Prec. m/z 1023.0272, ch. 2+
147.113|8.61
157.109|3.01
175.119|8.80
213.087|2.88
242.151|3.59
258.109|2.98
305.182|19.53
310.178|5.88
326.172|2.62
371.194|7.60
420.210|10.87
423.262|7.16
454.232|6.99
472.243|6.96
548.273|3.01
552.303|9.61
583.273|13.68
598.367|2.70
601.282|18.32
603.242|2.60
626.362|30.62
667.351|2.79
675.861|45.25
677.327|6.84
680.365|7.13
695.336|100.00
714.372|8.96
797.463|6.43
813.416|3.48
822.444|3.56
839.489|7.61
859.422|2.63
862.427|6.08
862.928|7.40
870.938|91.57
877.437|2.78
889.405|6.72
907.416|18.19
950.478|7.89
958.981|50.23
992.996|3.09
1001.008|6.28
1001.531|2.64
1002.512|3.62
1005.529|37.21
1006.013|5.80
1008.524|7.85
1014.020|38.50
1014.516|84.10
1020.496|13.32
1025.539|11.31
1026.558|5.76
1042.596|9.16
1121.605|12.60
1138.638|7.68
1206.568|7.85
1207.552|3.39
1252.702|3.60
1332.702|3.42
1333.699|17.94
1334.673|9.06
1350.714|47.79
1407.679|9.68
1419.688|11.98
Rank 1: RVIQEGRGELPDFQDGTK (prob. 99%)
Formula: C87H141N27O30; Calculated mass: 2044.0338 Da; Precursor error: +3.0 ppm; From protein: AH receptor-interacting protein (AIP, O00170); Location: 16-33; Taxon: Homo sapiens; Order taken from the database: R1-E5, G6-R7, G8-E9, P11-D12, G16-T17
Interpreted peaks: 147.113 = y1 | 213.087 = internal PD | 242.151 = internal IQ | 258.109 = internal QE | 305.182 = y3 | 326.172 = internal LPD | 371.194 = internal IQE | 420.210 = y4 | 548.273 = y5 | 598.367 = a5 | 603.242 = internal PDFQD | 626.362 = b5 | 667.351 = b12-NH3(2+) | 675.861 = b12(2+) | 677.327 = y6-H2O | 695.336 = y6 | 813.416 = b14(2+) | 839.489 = b7 | 862.427 = b15-NH3(2+) | 862.928 = b15-NH3(2+) M+1 | 870.938 = b15(2+) | 889.405 = y8-H2O | 907.416 = y8 | 1008.524 = b9-NH3 | 1014.020 = precursor-H2O(2+) | 1014.516 = precursor-NH3(2+) | 1020.496 = y9 | 1121.605 = b10-NH3 | 1138.638 = b10 | 1206.568 = y11 | 1332.702 = b12-H2O | 1333.699 = b12-NH3 | 1350.714 = b12 | 1419.688 = y13

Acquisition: Origin (species): Homo sapiens. The protease here was trypsin. The technique used to fragment the peptides was HCD.